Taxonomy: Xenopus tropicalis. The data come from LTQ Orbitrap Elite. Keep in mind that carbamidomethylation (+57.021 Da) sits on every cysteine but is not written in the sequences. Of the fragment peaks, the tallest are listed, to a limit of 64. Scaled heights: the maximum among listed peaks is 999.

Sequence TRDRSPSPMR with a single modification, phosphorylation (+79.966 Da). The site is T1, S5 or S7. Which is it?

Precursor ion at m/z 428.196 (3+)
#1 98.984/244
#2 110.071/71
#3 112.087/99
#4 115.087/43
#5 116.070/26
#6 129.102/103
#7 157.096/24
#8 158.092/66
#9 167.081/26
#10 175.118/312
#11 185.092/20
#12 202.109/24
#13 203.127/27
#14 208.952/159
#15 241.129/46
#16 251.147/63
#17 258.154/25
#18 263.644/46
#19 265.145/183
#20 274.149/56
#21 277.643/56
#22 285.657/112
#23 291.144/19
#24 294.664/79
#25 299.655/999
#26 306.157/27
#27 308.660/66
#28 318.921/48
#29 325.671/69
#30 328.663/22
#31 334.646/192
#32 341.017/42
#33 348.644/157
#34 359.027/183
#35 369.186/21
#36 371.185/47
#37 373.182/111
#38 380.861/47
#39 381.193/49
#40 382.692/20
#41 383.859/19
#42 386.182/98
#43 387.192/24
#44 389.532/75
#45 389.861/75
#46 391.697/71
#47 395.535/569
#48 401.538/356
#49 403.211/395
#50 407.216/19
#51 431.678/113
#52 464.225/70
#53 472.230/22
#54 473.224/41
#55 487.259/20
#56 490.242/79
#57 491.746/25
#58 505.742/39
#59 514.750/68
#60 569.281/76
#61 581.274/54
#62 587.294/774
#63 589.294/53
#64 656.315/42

Result: site S5, TRDRS(ph)PSPMR. On the basis of b5(2+) at 348.644, y4 at 490.242 and y5 at 587.294, the site that fits is S5, not S7. b2 at 258.154, b4(2+) at 265.145 and b3 at 373.182: consistent with S5, not with T1.

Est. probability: 0.99
Peak assignments: 299.655 b5-H3PO4(2+), 587.294 y5, 395.535 precursor-H3PO4(3+), 403.211 y3, 175.118 y1, 265.145 b4(2+), 348.644 b5(2+), 431.678 b7-H2O(2+), 373.182 b3, 112.087 R-NH3 immonium, 386.182 y3-NH3, 490.242 y4, 569.281 y5-H2O, 391.697 b7-H3PO4(2+), 464.225 y8-H3PO4(2+), 158.092 y1-NH3, 241.129 b2-NH3, 656.315 y6-H3PO4, 505.742 b9-H3PO4(2+), 306.157 y2, 167.081 internal PS-H2O, 258.154 b2, 202.109 y3(2+), 387.192 y3-NH3+i, 157.096 internal PS-CO, 328.663 y6-H3PO4(2+), 472.230 y4-H2O, 185.092 internal PS